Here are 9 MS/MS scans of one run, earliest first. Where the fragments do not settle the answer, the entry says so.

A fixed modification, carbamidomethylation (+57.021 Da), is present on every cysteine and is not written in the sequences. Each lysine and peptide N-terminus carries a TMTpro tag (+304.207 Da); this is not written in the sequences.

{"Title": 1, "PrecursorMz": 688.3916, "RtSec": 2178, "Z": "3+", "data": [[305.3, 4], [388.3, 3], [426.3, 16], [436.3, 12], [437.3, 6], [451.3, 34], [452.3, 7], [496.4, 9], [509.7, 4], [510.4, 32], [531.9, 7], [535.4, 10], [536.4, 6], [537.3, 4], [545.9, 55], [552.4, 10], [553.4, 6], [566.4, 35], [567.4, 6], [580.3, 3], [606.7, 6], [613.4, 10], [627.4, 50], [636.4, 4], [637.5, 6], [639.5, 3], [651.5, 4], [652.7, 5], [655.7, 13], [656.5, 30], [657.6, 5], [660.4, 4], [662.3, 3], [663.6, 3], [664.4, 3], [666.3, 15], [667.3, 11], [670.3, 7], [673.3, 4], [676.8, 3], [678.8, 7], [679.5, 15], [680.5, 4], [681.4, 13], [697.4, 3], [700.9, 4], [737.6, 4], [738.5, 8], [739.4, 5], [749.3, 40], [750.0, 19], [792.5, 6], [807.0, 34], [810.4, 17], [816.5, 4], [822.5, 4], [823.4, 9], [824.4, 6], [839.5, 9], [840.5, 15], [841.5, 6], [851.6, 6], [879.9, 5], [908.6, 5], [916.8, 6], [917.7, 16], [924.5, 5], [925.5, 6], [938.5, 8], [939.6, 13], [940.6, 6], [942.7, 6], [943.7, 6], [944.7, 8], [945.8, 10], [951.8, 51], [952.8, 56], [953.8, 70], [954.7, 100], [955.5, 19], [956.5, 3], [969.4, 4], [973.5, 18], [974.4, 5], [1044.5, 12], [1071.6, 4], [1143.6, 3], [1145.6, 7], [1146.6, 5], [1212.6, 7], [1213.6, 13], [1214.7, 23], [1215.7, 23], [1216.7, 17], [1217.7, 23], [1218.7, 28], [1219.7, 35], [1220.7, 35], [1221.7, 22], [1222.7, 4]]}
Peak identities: 426.3 (b2^2) | 451.3 (y1) | 452.3 (y1 M+1) | 510.4 (b4^2) | 545.9 (b5^2) | 566.4 (y2) | 567.4 (y2 M+1) | 627.4 (b6^2) | 681.4 (y3) | 737.6 (b1) | 749.3 (b8^2) | 807.0 (b9^2) | 810.4 (y4) | 823.4 (a2) | 851.6 (b2) | 973.5 (y5) | 974.4 (y5 M+1) | 1044.5 (y6) | 1212.6 (y8)
Peptide: KNPAAYEN[Deamidated]DK
Certainty: almost certain, 99%
Mods: deamidation on N8
Bonds covered: 8 of 9
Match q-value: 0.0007
Observed mass: 2062.153 Da
Order not fixed by the main ion series: P3-A4

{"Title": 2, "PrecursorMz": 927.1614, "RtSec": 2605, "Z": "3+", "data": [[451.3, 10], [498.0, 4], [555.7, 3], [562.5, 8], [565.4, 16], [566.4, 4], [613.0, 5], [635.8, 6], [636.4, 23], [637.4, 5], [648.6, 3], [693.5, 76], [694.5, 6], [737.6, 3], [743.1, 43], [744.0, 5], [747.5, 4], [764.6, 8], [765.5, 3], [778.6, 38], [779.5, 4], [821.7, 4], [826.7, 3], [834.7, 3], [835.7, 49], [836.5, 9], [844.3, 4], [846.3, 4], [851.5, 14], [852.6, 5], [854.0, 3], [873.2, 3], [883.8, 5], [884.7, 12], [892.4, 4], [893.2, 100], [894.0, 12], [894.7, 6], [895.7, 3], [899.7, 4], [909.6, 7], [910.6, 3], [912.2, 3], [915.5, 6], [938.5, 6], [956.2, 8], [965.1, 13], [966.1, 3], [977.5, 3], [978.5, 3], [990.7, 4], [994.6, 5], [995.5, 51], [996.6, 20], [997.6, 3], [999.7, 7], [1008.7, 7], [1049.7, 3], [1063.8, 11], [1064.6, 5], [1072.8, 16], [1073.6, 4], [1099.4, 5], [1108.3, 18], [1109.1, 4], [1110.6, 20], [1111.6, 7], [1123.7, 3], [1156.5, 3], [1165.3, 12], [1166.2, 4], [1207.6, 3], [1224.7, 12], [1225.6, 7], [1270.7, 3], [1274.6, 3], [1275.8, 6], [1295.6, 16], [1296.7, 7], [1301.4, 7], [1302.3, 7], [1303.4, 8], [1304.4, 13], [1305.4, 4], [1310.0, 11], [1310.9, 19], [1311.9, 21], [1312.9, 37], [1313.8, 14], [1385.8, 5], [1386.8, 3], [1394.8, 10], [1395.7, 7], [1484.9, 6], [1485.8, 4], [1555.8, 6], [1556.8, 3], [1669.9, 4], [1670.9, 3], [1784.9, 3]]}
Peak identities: 451.3 (y1) | 555.7 (y8^2) | 565.4 (y2) | 566.4 (y2 M+1) | 613.0 (y9^2) | 636.4 (y3) | 637.4 (y3 M+1) | 648.6 (y10^2) | 693.5 (b6^2) | 737.6 (b1) | 743.1 (b7^2) | 747.5 (y4-17) | 764.6 (y4) | 765.5 (y4 M+1) | 778.6 (b8^2) | 835.7 (b9^2) | 851.5 (y5) | 852.6 (y5 M+1) | 884.7 (y14-18^2 or b10-17^2) | 893.2 (b10^2) | 938.5 (y6) | 965.1 (b12^2) | 978.5 (y7-17) | 994.6 (b3) | 995.5 (y7) | 996.6 (y7 M+1) | 1008.7 (b13^2) | 1063.8 (b14-18^2) | 1072.8 (b14^2) | 1108.3 (b15^2) | 1110.6 (y8) | 1111.6 (y8 M+1) | 1123.7 (b4) | 1165.3 (b16^2) | 1207.6 (y9-17) | 1224.7 (y9) | 1225.6 (y9 M+1) | 1270.7 (b5) | 1295.6 (y10) | 1296.7 (y10 M+1) | 1385.8 (b6) | 1386.8 (b6 M+1) | 1394.8 (y11) | 1395.7 (y11 M+1) | 1484.9 (b7) | 1485.8 (b7 M+1) | 1555.8 (b8) | 1556.8 (b8 M+1) | 1669.9 (b9) | 1670.9 (b9 M+1) | 1784.9 (b10)
Peptide: KQEEFDVANN[Deamidated]GSSQANK
Certainty: highly likely, 90%
Mods: deamidation on N10
Bonds covered: 15 of 16
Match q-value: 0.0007
Observed mass: 2778.462 Da
Order not fixed by the main ion series: Q2-E3

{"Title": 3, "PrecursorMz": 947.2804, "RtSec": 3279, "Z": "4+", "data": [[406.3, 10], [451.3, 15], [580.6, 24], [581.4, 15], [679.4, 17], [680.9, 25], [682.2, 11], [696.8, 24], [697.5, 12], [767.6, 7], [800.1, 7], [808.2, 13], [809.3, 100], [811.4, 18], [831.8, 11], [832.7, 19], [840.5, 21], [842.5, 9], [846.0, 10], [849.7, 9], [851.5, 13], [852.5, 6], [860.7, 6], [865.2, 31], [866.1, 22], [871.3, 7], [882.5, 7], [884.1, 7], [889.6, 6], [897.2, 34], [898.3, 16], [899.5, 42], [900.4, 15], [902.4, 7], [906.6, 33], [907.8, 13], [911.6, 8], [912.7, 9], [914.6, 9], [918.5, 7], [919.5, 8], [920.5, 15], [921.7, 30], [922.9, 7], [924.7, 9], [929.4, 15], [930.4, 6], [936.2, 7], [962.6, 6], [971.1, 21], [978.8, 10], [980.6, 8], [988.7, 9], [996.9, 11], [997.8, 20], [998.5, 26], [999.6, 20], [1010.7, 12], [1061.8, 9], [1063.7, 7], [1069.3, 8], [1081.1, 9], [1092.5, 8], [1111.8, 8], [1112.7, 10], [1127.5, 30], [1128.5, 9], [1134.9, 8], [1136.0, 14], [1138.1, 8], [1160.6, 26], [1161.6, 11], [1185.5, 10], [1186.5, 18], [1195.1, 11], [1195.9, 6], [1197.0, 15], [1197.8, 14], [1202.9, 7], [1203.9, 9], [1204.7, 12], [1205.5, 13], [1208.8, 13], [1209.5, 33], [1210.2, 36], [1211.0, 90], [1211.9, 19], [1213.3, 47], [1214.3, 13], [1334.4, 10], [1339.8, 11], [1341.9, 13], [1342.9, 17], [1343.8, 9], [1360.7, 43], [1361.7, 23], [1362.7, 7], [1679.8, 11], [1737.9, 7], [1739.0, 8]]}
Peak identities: 406.3 (b1) | 451.3 (y1) | 680.9 (y10^2) | 696.8 (b8^2) | 809.3 (b15^3) | 832.7 (b11^2) | 851.5 (y5) | 852.5 (y5 M+1) | 860.7 (b17^3) | 897.2 (b12^2) | 936.2 (b19^3) | 962.6 (y6-18) | 980.6 (y6) | 996.9 (b14^2 or y13^2) | 1061.8 (y14^2) | 1069.3 (b23^3) | 1127.5 (y24^3) | 1197.0 (y17^2) | 1213.3 (b15^2) | 1360.7 (y10) | 1361.7 (y10 M+1)
Peptide: TPGVGKEDAAEETVKPGPEEGTLEK selected as M+1
Certainty: almost certain, 99%
Mods: only the fixed ones
Bonds covered: 10 of 24
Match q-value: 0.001
Observed mass: 3785.092 Da (M+1 peak)
Order not fixed by the main ion series: P2-D8, A9-E11, T13-K15, P16-G17, P18-E19, G21-L23

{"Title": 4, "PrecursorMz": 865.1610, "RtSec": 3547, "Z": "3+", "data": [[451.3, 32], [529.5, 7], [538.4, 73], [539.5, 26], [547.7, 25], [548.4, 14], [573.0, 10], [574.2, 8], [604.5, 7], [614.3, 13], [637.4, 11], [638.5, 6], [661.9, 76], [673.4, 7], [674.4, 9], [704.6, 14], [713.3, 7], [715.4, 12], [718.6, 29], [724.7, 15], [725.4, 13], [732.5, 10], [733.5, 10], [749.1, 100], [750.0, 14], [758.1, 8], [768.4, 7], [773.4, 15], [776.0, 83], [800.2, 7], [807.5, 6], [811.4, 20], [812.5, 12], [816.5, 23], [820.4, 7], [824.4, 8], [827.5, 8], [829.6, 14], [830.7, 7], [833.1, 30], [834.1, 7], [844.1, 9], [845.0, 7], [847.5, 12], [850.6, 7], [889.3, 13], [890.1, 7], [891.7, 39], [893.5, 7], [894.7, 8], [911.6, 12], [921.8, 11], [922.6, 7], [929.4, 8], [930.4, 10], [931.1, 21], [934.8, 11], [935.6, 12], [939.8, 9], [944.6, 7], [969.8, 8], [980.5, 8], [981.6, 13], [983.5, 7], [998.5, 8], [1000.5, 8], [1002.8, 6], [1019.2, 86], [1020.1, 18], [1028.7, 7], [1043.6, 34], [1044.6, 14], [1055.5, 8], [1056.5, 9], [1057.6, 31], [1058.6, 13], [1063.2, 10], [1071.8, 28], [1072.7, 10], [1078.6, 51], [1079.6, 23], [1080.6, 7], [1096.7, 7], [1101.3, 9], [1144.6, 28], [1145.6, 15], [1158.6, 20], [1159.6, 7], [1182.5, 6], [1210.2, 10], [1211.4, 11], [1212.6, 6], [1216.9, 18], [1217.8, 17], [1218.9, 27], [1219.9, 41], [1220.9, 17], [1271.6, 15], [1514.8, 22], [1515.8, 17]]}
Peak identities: 451.3 (y1) | 604.5 (b5^2) | 614.3 (y2) | 661.9 (b6^2) | 715.4 (y3) | 718.6 (b7^2) | 776.0 (b8^2) | 816.5 (y4) | 833.1 (b9^2) | 889.3 (b10^2) | 911.6 (y5-18) | 929.4 (y5) | 931.1 (b11-18^2) | 981.6 (b12-18^2) | 1043.6 (y6) | 1044.6 (y6 M+1) | 1063.2 (b13-18^2) | 1158.6 (y7) | 1159.6 (y7 M+1) | 1271.6 (y8)
Peptide: NKQDLDIN[Deamidated]NITTYK
Certainty: highly likely, 90%
Also possible: NKQDLDINN[Deamidated]ITTYK (less likely, 10%)
The fragments leave the site open.
Mods: deamidation on N8
Bonds covered: 9 of 13
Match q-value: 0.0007
Observed mass: 2592.461 Da
Order not fixed by the main ion series: N1-L5

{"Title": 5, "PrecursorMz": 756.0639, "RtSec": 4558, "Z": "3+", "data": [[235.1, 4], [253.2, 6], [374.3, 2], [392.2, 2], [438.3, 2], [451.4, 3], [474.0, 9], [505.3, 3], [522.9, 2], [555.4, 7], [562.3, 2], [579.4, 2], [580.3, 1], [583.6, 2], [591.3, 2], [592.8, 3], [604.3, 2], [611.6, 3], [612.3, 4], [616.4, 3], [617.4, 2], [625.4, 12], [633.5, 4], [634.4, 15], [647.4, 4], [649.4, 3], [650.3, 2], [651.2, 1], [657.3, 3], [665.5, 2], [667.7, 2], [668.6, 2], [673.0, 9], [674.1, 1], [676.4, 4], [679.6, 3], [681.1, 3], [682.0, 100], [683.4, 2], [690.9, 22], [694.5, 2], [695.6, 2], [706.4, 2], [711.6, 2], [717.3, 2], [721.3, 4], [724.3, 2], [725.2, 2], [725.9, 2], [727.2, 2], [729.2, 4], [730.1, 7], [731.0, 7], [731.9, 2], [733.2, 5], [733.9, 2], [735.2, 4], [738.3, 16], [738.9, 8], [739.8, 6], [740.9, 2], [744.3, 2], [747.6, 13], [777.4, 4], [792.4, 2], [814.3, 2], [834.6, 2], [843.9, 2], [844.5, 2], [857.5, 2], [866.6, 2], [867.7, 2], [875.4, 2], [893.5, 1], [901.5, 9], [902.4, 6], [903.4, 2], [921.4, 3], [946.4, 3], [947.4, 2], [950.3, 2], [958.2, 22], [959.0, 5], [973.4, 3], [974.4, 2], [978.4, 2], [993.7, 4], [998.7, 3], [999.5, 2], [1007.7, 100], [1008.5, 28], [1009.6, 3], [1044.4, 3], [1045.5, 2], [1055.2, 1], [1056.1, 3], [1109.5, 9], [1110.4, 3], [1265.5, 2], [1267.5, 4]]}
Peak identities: 235.1 (y2-18) | 253.2 (y2) | 474.0 (b6^2) | 522.9 (y10^2) | 647.4 (b9^2) | 676.4 (b3) | 717.3 (y6) | 747.6 (b4) | 857.5 (b5-18) | 901.5 (b14^2) | 958.2 (b15^2) | 973.4 (y9) | 974.4 (y9 M+1) | 1007.7 (b16^2) | 1044.4 (y10) | 1045.5 (y10 M+1) | 1056.1 (b17^2) | 1109.5 (b7) | 1110.4 (b7 M+1)
Peptide: LEEAQAYLAAGQHDLVPH
Certainty: almost certain, 99%
Mods: only the fixed ones
Bonds covered: 11 of 17
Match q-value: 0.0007
Observed mass: 2265.170 Da
Order not fixed by the main ion series: L1-E3, Q5-A6, A10-Q12, H13-D14

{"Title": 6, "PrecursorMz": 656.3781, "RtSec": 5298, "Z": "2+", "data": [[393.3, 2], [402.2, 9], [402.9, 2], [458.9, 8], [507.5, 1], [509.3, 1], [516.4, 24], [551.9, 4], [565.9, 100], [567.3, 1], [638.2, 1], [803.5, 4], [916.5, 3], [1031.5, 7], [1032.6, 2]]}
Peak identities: 803.5 (b5) | 916.5 (b6) | 1031.5 (b7) | 1032.6 (b7 M+1)
Peptide: ALNSIIDVY
Certainty: highly likely, 90%
Mods: only the fixed ones
Bonds covered: 3 of 8
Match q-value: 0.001
Observed mass: 1310.742 Da
Order not fixed by the main ion series: A1-I5, V8-Y9

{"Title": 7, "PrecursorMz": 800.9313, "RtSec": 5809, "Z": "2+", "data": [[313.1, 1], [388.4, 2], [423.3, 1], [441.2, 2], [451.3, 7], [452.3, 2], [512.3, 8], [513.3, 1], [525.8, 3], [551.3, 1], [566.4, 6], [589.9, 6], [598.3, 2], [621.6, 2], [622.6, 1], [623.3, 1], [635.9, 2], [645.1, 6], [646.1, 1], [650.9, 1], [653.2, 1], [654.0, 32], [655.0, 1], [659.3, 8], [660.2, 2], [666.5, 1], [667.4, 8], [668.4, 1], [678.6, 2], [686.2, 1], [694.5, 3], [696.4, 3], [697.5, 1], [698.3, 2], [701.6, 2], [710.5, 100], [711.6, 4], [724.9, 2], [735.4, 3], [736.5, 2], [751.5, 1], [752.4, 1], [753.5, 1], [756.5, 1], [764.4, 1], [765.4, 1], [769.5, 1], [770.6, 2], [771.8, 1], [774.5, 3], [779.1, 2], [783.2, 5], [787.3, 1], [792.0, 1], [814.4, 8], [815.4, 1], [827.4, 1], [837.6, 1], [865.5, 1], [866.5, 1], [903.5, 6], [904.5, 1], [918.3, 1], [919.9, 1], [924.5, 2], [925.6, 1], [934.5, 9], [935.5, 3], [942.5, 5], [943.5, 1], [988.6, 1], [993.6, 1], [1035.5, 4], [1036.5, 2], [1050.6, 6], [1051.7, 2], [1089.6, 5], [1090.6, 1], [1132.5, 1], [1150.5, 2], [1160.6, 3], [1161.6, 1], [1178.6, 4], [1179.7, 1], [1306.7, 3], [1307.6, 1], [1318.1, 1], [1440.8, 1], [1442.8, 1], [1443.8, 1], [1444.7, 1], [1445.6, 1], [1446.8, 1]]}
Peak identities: 774.5 (b4) | 903.5 (b5) | 904.5 (b5 M+1) | 1050.6 (b6) | 1051.7 (b6 M+1) | 1160.6 (b7-18) | 1178.6 (b7) | 1179.7 (b7 M+1) | 1306.7 (b8) | 1307.6 (b8 M+1)
Peptide: LNLEEFQQLY
Certainty: highly likely, 90%
Mods: only the fixed ones
Bonds covered: 5 of 9
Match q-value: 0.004
Observed mass: 1599.848 Da
Order not fixed by the main ion series: L1-E4, L9-Y10

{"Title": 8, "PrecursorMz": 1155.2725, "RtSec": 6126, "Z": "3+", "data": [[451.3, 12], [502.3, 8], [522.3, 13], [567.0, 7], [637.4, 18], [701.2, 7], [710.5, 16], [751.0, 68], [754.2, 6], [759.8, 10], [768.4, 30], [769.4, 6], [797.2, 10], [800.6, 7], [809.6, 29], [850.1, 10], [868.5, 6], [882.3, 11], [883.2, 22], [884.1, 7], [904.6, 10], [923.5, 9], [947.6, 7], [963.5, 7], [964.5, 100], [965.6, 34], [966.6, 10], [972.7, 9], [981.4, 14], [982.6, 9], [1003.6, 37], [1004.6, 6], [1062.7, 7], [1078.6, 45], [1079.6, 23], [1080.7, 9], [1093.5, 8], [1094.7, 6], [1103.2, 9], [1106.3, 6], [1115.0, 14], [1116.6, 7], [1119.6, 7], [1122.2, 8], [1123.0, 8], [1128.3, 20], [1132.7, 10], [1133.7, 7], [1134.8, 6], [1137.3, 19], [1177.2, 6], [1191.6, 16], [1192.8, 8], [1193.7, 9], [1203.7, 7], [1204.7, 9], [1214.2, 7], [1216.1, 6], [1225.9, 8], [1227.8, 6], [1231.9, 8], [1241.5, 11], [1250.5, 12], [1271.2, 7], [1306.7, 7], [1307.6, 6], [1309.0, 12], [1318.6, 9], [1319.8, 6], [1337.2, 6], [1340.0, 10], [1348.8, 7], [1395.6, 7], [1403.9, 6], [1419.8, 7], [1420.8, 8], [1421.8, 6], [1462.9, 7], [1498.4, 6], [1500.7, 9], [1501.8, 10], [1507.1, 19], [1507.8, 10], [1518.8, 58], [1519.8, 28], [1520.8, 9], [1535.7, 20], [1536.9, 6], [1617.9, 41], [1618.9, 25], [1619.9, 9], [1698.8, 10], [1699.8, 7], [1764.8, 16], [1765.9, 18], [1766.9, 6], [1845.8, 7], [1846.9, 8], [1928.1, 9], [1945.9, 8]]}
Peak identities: 451.3 (y1) | 522.3 (y2) | 637.4 (y3) | 710.5 (b11^2) | 768.4 (y4) | 769.4 (y4 M+1) | 800.6 (b13-18^2) | 809.6 (b13^2) | 883.2 (b14^2) | 904.6 (b6) | 947.6 (y6-17) | 964.5 (y6) | 965.6 (y6 M+1) | 1003.6 (b7) | 1004.6 (b7 M+1) | 1078.6 (y7) | 1122.2 (y17-18^2) | 1132.7 (b8) | 1133.7 (b8 M+1) | 1137.3 (b18^2) | 1191.6 (y8) | 1192.8 (y8 M+1) | 1193.7 (b19^2) | 1203.7 (b9) | 1250.5 (b20^2) | 1306.7 (y9) | 1307.6 (y9 M+1) | 1318.6 (b10) | 1319.8 (b10 M+1) | 1337.2 (y21^2) | 1348.8 (b22^2) | 1419.8 (b11) | 1462.9 (b24-18^2) | 1498.4 (b25-18^2) | 1500.7 (b12-18) | 1501.8 (b12-17) | 1518.8 (b12) | 1519.8 (b12 M+1) | 1617.9 (b13) | 1618.9 (b13 M+1) | 1764.8 (b14) | 1765.9 (b14 M+1) | 1928.1 (b15) | 1945.9 (y14)
Peptide: TTGINLVEADTVVFYDN[Deamidated]DLNPVMDAK
Certainty: more likely than not, 65%
Also possible: TTGINLVEADTVVFYDNDLNPVMDAK selected as M+1 (less likely, 20%)
The 1 Da shift has two readings: isotope or deamidation.
Observed mass: 3462.796 Da

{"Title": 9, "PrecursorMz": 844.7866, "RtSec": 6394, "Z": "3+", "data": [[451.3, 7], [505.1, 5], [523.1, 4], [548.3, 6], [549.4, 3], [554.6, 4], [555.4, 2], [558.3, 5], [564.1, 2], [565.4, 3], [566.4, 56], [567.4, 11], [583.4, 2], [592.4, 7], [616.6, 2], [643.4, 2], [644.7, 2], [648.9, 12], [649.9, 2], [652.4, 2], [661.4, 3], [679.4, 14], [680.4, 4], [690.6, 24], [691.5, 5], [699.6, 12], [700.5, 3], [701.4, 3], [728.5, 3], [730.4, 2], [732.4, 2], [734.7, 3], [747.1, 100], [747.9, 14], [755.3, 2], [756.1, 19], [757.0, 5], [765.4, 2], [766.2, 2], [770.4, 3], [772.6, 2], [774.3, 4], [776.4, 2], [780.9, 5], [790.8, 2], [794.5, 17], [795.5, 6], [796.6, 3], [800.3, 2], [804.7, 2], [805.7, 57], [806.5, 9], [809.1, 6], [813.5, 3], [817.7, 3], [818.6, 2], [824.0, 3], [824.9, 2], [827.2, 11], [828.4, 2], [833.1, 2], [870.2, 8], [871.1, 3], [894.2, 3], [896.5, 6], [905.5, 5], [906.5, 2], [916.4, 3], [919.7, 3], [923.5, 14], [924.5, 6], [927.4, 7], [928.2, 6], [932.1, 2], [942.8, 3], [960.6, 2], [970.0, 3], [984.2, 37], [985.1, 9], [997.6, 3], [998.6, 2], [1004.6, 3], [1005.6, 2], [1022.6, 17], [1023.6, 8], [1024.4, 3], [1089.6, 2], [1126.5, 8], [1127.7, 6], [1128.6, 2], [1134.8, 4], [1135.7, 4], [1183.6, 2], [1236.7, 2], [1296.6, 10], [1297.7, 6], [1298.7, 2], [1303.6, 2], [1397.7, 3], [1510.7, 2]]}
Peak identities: 451.3 (y1) | 566.4 (y2) | 567.4 (y2 M+1) | 648.9 (b9^2) | 652.4 (b3) | 661.4 (y3-18) | 679.4 (y3) | 680.4 (y3 M+1) | 690.6 (b10-18^2) | 699.6 (b10^2) | 747.1 (b11-18^2) | 756.1 (b11^2) | 765.4 (b4) | 794.5 (y4) | 795.5 (y4 M+1) | 805.7 (b12^2) | 896.5 (b5) | 905.5 (y5-18) | 906.5 (y5-18 M+1) | 923.5 (y5) | 924.5 (y5 M+1) | 984.2 (b15^2) | 997.6 (b6) | 1004.6 (y6-18) | 1005.6 (y6-18 M+1) | 1022.6 (y6) | 1023.6 (y6 M+1) | 1126.5 (b7) | 1127.7 (b7 M+1) | 1183.6 (b8) | 1236.7 (y8) | 1296.6 (b9) | 1297.7 (b9 M+1) | 1397.7 (b10) | 1510.7 (b11)
Peptide: MTDIMTEGITIVEDIN[Deamidated]K
Certainty: almost certain, 99%
Mods: deamidation on N16
Bonds covered: 14 of 16
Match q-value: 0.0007
Observed mass: 2531.338 Da
Order not fixed by the main ion series: M1-D3

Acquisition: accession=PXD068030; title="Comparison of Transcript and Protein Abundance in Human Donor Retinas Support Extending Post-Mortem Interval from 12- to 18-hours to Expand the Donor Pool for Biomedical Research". Origin (species): Homo sapiens. Experimental condition: material: retina (macular punch inferior to fovea); mixed in multiplex: post-mortem interval 12 h and 18 h, 7 donors; fraction: high pH fraction 25% acetonitrile. Digestion enzyme: trypsin. Fragmentation by CID; spectra measured on Orbitrap Eclipse. Fragment tolerance: 0.5 m/z.